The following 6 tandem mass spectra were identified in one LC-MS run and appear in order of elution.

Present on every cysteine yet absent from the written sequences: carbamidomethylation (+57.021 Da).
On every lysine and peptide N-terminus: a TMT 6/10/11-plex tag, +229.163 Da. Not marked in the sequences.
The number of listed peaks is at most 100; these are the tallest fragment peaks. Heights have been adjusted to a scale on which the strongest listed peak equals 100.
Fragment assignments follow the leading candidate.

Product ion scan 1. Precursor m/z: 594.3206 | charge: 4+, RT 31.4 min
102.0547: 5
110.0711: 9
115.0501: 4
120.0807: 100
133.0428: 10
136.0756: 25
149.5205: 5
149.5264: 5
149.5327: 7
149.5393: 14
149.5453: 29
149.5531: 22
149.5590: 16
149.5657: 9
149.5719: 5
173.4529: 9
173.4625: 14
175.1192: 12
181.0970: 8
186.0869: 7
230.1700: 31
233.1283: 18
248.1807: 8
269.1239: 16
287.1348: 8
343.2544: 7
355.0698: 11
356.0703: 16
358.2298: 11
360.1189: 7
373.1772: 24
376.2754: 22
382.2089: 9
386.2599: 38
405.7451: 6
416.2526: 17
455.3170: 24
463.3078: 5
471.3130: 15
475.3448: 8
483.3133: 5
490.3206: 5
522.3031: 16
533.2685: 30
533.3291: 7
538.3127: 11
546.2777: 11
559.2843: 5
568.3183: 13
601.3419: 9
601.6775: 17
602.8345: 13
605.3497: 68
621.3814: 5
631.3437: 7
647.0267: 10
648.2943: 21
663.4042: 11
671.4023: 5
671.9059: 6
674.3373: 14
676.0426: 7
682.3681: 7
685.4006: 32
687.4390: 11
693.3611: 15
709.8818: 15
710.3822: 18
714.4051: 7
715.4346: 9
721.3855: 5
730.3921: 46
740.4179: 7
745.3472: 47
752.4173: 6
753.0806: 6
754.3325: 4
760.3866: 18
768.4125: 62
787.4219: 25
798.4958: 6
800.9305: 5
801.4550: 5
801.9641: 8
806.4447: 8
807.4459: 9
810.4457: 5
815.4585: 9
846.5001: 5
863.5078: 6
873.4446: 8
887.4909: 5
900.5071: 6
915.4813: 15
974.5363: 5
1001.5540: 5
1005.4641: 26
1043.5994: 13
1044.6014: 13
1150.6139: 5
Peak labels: 175.1192 y1; 533.2685 y5; 648.2943 y6; 745.3472 y7; 373.1772 y7²⁺; 1005.4641 y9; 730.3921 y11²⁺; 343.2544 b1; 490.3206 b2; 605.3497 b3; 768.4125 b4; 915.4813 b5; 685.4006 b7²⁺; 815.4585 b9²⁺; 721.3855 y11-H2O²⁺; 740.4179 a4; 887.4909 a5; 715.4346 internal-PKPY; 102.0547 imm(E); 120.0807 imm(F); 136.0756 imm(Y); 230.1700 whole tag
Possible identities:
- LFDYFPKPYPN(deam)SEAAR	0.99
Monoisotopic mass: 2373.2411 Da

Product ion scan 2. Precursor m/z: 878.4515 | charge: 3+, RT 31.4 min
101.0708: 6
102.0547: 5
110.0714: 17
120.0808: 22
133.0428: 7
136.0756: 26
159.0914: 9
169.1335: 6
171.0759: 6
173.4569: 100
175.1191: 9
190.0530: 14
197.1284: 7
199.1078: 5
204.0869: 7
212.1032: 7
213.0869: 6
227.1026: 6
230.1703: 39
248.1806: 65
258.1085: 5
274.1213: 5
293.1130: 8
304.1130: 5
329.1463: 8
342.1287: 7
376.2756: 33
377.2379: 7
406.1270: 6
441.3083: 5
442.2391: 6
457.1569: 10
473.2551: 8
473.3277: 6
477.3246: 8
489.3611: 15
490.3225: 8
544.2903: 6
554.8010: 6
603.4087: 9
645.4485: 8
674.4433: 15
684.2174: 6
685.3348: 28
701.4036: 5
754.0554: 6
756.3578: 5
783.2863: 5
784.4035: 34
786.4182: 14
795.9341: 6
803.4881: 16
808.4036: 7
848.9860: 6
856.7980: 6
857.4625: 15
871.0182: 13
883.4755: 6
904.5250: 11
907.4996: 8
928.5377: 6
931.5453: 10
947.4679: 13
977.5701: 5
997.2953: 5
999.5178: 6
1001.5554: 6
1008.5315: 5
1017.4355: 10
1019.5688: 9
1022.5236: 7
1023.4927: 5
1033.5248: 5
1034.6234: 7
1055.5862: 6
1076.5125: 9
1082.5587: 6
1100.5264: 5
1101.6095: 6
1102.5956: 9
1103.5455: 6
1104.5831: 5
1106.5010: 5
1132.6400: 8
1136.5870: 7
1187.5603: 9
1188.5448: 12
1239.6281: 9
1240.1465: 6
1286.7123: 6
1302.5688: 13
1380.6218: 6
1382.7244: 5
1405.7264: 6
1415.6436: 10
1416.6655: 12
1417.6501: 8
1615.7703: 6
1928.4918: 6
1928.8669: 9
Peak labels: 175.1191 y1; 756.3578 y6; 1017.4355 y8; 1302.5688 y11; 1415.6436 y12; 1615.7703 y14; 377.2379 b1; 490.3225 b2; 603.4087 b3; 674.4433 b4; 803.4881 b5; 931.5453 b6; 442.2391 y4-NH3; 1001.5554 b7-NH3; 1101.6095 b8-H2O; 1102.5956 b8-NH3; 999.5178 b16-NH3²⁺; 101.0708 imm(Q); 102.0547 imm(E); 110.0714 imm(H); 120.0808 imm(F); 133.0428 imm(C(cam)); 230.1703 whole tag
Possible identities:
- FILAEQSTVIN(deam)GITCHCINGR	0.95
Monoisotopic mass: 2632.3304 Da

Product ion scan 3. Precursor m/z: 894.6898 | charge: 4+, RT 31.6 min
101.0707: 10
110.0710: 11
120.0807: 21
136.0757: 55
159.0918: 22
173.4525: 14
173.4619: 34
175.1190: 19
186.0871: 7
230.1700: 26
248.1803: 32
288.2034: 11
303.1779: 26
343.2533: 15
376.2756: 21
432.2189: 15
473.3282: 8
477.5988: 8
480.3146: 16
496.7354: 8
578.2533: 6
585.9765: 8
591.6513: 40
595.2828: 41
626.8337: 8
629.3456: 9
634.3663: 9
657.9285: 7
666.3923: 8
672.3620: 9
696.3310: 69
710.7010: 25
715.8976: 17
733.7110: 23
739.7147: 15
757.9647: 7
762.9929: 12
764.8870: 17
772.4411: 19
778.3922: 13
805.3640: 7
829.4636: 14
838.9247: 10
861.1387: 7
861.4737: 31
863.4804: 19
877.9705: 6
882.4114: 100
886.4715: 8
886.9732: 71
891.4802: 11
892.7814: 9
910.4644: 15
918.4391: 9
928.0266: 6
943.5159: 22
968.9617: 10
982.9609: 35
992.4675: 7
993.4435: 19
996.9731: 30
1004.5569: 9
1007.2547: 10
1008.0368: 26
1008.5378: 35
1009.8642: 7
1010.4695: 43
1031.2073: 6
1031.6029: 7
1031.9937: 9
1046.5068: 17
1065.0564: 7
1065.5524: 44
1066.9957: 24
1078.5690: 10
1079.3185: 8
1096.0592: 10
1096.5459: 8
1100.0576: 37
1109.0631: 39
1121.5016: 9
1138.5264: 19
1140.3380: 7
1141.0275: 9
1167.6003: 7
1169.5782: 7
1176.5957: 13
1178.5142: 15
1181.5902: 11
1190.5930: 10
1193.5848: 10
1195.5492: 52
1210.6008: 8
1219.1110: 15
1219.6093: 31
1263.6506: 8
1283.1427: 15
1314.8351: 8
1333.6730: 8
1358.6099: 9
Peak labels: 175.1190 y1; 303.1779 y2; 432.2189 y3; 595.2828 y4; 696.3310 y5; 882.4114 y6; 1010.4695 y7; 1138.5264 y8; 1195.5492 y9; 1358.6099 y10; 343.2533 b1; 480.3146 b2; 666.3923 b3; 910.4644 b5; 634.3663 b6²⁺; 715.8976 b7²⁺; 477.5988 b7³⁺; 772.4411 b8²⁺; 829.4636 b9²⁺; 886.9732 b10²⁺; 591.6513 b10³⁺; 943.5159 b11²⁺; 629.3456 b11³⁺; 1008.0368 b12²⁺; 672.3620 b12³⁺; 1065.5524 b13²⁺; 710.7010 b13³⁺; 1109.0631 b14²⁺; 739.7147 b14³⁺; 1190.5930 b15²⁺; 1219.1110 b16²⁺; 1283.1427 b17²⁺; 578.2533 y4-NH3; 992.4675 y7-H2O; 993.4435 y7-NH3; 496.7354 y7-H2O²⁺; 1121.5016 y8-NH3; 1178.5142 y9-NH3; 877.9705 b10-H2O²⁺; 1100.0576 b14-H2O²⁺; 1181.5902 b15-H2O²⁺; 1210.6008 b16-NH3²⁺; 186.0871 internal-GQ; 101.0707 imm(Q); 110.0710 imm(H); 136.0757 imm(Y); 159.0918 imm(W); 230.1700 whole tag; 1008.5378 b12²⁺+i; 1219.6093 b16²⁺+i
Possible identities:
- LHWEDKYLNDLEDSYGQQWTYEQR via the M+1 peak	0.99
Monoisotopic mass: 3573.7207 Da

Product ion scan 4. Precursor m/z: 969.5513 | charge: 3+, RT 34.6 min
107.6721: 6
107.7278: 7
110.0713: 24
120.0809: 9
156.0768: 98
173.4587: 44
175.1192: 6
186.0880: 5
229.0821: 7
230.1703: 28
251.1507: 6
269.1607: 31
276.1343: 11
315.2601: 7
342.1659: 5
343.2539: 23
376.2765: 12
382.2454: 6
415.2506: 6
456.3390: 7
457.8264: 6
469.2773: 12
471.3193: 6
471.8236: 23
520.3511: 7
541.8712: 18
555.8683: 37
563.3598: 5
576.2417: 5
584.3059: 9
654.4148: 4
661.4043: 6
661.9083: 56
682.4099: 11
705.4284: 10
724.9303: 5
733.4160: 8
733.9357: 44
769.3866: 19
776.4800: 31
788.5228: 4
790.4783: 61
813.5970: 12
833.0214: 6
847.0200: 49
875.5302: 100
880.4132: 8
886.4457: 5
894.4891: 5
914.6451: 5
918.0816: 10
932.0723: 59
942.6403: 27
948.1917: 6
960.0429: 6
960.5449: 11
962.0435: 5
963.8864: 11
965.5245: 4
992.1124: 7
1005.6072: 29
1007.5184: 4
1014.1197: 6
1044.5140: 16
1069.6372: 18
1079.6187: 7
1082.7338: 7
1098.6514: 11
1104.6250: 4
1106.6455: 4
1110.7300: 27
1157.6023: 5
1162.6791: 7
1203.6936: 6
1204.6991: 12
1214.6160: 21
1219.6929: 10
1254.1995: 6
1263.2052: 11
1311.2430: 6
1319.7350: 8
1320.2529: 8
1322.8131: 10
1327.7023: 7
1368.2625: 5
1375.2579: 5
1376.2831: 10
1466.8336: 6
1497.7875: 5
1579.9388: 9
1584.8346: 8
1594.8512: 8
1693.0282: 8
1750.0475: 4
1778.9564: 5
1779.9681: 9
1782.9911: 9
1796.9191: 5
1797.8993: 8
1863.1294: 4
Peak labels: 156.0768 y1; 269.1607 y2; 382.2454 y3; 469.2773 y4; 584.3059 y5; 769.3866 y7; 1044.5140 y9; 1157.6023 y10; 1214.6160 y11; 1327.7023 y12; 1584.8346 y15; 1796.9191 y17; 343.2539 b1; 456.3390 b2; 813.5970 b3; 942.6403 b4; 471.8236 b4²⁺; 520.3511 b5²⁺; 1110.7300 b6; 555.8683 b6²⁺; 1322.8131 b8; 661.9083 b8²⁺; 705.4284 b9²⁺; 733.9357 b10²⁺; 1579.9388 b11; 790.4783 b11²⁺; 1693.0282 b12; 847.0200 b12²⁺; 1750.0475 b13; 875.5302 b13²⁺; 1863.1294 b14; 932.0723 b14²⁺; 1005.6072 b15²⁺; 1069.6372 b16²⁺; 1219.6929 b19²⁺; 1263.2052 b20²⁺; 1376.2831 b22²⁺; 251.1507 y2-H2O; 880.4132 y8-NH3; 724.9303 b10-H2O²⁺; 1254.1995 b20-H2O²⁺; 1311.2430 b21-NH3²⁺; 315.2601 a1; 914.6451 a4; 1082.7338 a6; 186.0880 internal-QG; 276.1343 internal-FQ; 110.0713 imm(H); 120.0809 imm(F); 230.1703 whole tag
Possible identities:
- LIKEPAPDSGLLGLFQGQN(deam)SLLH	0.98
Monoisotopic mass: 2905.6319 Da

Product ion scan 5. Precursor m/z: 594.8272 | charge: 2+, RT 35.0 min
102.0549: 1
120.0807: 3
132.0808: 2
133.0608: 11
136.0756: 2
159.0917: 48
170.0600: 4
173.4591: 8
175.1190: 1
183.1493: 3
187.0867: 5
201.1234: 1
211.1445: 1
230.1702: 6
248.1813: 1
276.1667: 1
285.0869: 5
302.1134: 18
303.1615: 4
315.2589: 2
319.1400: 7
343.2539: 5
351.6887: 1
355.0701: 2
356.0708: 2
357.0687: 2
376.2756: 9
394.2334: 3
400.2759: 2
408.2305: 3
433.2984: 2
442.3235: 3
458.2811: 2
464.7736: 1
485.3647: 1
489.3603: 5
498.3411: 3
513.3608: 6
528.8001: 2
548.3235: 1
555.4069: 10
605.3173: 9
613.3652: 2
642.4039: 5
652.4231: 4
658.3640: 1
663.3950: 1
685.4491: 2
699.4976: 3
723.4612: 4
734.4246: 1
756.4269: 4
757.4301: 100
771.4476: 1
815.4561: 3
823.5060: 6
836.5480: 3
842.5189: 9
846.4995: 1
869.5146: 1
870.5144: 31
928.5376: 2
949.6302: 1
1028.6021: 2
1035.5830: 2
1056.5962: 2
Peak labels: 133.0608 y1; 319.1400 y2; 343.2539 b1; 400.2759 b2; 513.3608 b3; 642.4039 b4; 757.4301 b5; 870.5144 b6; 1056.5962 b7; 302.1134 y2-NH3; 315.2589 a1; 485.3647 a3; 842.5189 a6; 1028.6021 a7; 102.0549 imm(E); 159.0917 imm(W); 230.1702 whole tag
Possible identities:
- IGLEDIWN	0.99
Monoisotopic mass: 1187.6389 Da
Cleavage: one end was not made by the enzyme

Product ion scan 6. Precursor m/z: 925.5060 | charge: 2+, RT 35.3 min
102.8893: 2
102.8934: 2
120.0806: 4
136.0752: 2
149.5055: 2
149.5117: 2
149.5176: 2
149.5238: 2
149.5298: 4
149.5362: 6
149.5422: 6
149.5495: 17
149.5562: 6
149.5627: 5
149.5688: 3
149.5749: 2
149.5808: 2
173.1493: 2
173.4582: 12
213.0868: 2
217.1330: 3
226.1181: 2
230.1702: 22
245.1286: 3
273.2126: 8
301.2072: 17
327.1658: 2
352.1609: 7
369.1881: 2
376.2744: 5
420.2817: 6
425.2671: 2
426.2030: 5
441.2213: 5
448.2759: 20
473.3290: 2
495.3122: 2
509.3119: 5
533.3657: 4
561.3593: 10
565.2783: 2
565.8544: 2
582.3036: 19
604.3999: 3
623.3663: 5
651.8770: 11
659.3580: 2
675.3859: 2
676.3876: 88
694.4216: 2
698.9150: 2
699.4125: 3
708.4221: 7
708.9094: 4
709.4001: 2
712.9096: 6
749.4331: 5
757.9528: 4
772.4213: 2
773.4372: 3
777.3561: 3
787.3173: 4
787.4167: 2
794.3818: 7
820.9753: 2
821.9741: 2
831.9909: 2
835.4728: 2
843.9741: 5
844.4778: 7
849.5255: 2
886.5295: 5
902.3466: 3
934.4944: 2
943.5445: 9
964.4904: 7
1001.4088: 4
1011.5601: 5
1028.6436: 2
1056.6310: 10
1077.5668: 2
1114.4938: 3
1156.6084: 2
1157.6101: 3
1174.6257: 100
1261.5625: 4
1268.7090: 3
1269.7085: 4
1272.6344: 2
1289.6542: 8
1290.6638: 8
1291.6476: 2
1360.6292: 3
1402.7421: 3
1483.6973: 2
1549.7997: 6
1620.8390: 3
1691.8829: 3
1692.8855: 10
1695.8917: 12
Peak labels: 426.2030 y3; 582.3036 y4; 794.3818 y6; 964.4904 y8; 1077.5668 y9; 1174.6257 y10; 1289.6542 y11; 1402.7421 y12; 1549.7997 y13; 301.2072 b1; 448.2759 b2; 561.3593 b3; 676.3876 b4; 773.4372 b5; 886.5295 b6; 943.5445 b7; 1056.6310 b8; 1268.7090 b10; 712.9096 b11²⁺; 565.2783 y4-NH3; 777.3561 y6-NH3; 1156.6084 y10-H2O; 1272.6344 y11-NH3; 273.2126 a1; 420.2817 a2; 533.3657 a3; 213.0868 internal-DP; 217.1330 internal-PF-CO; 245.1286 internal-PF; 369.1881 internal-PDR; 120.0806 imm(F); 136.0752 imm(Y); 230.1702 whole tag; 1269.7085 b10+i; 1290.6638 y11+i
Possible identities:
- AFIDPLGLPDRPFY	0.99
Monoisotopic mass: 1848.9977 Da
Cleavage: one end was not made by the enzyme

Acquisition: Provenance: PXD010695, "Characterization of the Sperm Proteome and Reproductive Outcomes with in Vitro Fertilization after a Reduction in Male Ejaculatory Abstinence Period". Sample from Homo sapiens. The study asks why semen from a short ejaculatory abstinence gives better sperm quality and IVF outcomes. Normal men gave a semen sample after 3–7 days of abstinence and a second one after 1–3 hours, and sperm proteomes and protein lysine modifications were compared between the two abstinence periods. The sample was digested using trypsin. Spectra were acquired by HCD fragmentation; the instrument was Orbitrap Fusion.